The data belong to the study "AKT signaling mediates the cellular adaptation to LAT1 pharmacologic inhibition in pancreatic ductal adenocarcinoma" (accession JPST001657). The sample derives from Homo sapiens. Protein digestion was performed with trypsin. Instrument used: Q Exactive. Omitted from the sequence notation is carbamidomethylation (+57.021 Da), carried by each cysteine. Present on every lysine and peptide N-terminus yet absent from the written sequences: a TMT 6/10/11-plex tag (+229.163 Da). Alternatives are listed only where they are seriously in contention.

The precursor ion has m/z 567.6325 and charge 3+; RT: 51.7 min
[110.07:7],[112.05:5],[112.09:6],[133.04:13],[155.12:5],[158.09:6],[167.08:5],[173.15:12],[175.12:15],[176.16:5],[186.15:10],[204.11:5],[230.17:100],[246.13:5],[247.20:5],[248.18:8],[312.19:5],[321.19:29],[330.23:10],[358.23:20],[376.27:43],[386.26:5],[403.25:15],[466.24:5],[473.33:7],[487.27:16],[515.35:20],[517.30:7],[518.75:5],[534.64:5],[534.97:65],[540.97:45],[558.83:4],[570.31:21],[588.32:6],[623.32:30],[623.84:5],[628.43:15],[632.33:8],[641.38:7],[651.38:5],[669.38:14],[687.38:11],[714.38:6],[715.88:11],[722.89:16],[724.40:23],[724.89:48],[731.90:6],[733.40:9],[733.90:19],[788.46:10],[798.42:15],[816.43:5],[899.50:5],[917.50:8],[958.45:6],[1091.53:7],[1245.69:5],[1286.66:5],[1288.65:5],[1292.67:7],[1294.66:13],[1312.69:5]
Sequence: QET(ph)VECLRK, 99%
Modifications: phosphorylation on T3
Mass error: +1.3 ppm
Explained intensity: 47%
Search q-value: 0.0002
Protein's organism: Homo sapiens
Ions assigned: 376.27 [y1 +K], 403.25 [y4++ +CLR], 517.30 [y6++ +VE], 358.23 [b1 +Q], 487.27 [b2 +E], 515.35 [y2-NH3], 628.43 [y3-NH3], 788.46 [y4-NH3], 917.50 [y5-NH3], 558.83 [y7-H3PO4++], 1245.69 [y8-H3PO4], 570.31 [b3-H3PO4], 669.38 [b4-H3PO4], 798.42 [b5-H3PO4], 958.45 [b6-H3PO4], 330.23 [a1], 534.97 [prec-H3PO4+++], 112.09 [R-NH3 immonium], 133.04 [C(cam) immonium], 230.17 [whole tag]